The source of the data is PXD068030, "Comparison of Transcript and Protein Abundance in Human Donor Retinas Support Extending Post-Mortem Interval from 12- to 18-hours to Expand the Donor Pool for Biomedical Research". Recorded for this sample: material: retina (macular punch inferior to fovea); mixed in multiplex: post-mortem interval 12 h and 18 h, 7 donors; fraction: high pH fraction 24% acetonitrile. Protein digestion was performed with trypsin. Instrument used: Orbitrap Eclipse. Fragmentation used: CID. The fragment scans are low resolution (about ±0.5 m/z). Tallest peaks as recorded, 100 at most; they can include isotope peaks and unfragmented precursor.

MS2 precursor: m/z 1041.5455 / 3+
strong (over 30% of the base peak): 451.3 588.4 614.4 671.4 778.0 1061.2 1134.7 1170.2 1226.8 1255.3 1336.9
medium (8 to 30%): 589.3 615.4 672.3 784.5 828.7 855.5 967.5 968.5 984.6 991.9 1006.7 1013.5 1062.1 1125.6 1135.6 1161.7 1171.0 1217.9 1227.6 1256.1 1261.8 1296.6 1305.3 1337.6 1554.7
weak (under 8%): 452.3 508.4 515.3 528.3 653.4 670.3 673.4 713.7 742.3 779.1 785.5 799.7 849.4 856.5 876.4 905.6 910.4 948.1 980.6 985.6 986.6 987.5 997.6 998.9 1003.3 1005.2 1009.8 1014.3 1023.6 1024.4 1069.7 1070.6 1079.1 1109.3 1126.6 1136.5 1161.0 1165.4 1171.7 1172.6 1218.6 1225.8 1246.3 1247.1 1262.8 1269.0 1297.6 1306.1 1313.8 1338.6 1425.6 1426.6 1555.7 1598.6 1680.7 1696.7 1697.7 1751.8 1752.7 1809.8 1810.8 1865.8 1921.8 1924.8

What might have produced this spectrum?
[TMTpro]-GPEPGPQPTMEGDVLDTLEALGYK[TMTpro]
Certainty: 99%

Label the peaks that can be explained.
m/z 451.3: y1+
m/z 614.4: y2+
m/z 671.4: y3+
m/z 784.5: y4+
m/z 855.5: y5+
m/z 984.6: y6+
m/z 1313.8: y9+
m/z 588.4: b3+
m/z 967.5: b7+
m/z 1296.6: b10+
m/z 1425.6: b11+
m/z 1696.7: b14+
m/z 1809.8: b15+
m/z 1013.5: b17++
m/z 1134.7: b19++
m/z 1170.2: b20++
m/z 1226.8: b21++
m/z 1255.3: b22++
m/z 1336.9: b23++
m/z 653.4: y3-H2O+
m/z 1061.2: b18-H2O++
m/z 1125.6: b19-H2O++
m/z 1217.9: b21-H2O++
m/z 452.3: y1+ isotope
m/z 589.3: b3+ isotope
m/z 615.4: y2+ isotope
m/z 672.3: y3+ isotope
m/z 785.5: y4+ isotope
m/z 856.5: y5+ isotope
m/z 968.5: b7+ isotope
m/z 985.6: y6+ isotope
m/z 1297.6: b10+ isotope
m/z 1697.7: b14+ isotope
m/z 1810.8: b15+ isotope

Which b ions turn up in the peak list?
b3, b7, b10, b11, b14, b15, b17, b19, b20, b21, b22 and b23.